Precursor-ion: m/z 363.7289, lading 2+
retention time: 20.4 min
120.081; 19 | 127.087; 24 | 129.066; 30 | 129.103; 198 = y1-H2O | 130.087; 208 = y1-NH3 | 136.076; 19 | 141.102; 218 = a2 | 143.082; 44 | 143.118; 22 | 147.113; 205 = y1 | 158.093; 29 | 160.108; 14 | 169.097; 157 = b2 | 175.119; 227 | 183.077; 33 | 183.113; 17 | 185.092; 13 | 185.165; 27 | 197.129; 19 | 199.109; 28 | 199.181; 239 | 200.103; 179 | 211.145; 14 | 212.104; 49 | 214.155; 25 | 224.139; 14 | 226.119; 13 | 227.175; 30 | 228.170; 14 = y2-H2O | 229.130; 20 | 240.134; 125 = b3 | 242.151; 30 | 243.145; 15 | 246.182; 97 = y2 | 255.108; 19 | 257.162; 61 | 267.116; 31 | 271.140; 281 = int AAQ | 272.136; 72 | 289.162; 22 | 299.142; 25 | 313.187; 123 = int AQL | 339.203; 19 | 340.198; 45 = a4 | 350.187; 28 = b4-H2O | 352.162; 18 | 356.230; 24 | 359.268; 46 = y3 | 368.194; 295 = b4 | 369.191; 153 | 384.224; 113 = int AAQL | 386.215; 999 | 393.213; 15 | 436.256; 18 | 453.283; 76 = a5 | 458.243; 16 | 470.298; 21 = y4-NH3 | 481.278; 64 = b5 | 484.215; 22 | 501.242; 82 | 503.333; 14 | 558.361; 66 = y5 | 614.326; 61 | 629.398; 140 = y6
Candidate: PAAQLVK
ID confidence: 99%
Close rivals: nothing close
Formula: C33H59N9O9 | Calculated mass: 725.4436 Da | Backbone bonds with an ion: 6 of 6 | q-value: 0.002

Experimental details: The study covers Candida albicans and Proteus mirabilis HI4320. Protease: trypsin. MS instrument: Q Exactive HF.